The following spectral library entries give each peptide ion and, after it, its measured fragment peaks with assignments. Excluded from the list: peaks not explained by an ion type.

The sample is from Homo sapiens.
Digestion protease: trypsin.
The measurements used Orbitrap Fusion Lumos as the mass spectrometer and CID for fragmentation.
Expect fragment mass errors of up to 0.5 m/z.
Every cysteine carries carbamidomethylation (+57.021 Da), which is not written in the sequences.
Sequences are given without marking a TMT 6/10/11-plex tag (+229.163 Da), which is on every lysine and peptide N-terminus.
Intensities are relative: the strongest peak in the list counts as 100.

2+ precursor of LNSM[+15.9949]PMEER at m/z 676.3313
x=304.19 y=3 y2
x=544.40 y=1 b3
x=644.34 y=100 y5-NH3
x=667.38 y=2 precursor-H2O++
x=1048.60 y=3 b7
x=1177.65 y=1 b8
Confidence: 0.85
Alternative assignments: LNSMPM[+15.9949]EER (prob. 0.15)